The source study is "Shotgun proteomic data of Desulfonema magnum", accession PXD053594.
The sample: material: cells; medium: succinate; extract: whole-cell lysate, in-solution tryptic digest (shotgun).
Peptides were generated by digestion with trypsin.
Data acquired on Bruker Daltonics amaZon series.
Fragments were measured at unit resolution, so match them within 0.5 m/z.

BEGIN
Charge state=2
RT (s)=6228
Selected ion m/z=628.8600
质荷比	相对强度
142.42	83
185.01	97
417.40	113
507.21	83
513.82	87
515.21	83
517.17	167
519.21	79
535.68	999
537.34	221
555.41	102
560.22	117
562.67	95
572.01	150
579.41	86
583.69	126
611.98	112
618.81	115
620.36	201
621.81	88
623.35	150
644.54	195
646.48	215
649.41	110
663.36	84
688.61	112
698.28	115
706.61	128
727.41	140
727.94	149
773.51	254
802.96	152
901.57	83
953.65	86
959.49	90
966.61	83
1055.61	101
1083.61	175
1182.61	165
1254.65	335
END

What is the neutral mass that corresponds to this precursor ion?
1255.705 Da; that is (m/z − 1.00728) times 2.

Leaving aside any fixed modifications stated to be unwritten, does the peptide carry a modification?
No.

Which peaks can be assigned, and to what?
b2 = 185.01, y3 = 417.40, y5 = 644.54, b7 = 727.41, y6 = 773.51, b9 = 953.65, y8 = 959.49, y9-NH3 = 1055.61

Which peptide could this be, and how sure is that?
LALGEENILER
Estimated confidence: secure, 99%

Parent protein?
AprA (aprA, A6YCU3), residues 175 to 185 (other genes whose proteins hold it: 1).

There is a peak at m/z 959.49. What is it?
At m/z 959.49: y8, corresponding to the last 8 residues (GEENILER), charge 1+.

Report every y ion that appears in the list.
y3, y5, y6 and y8.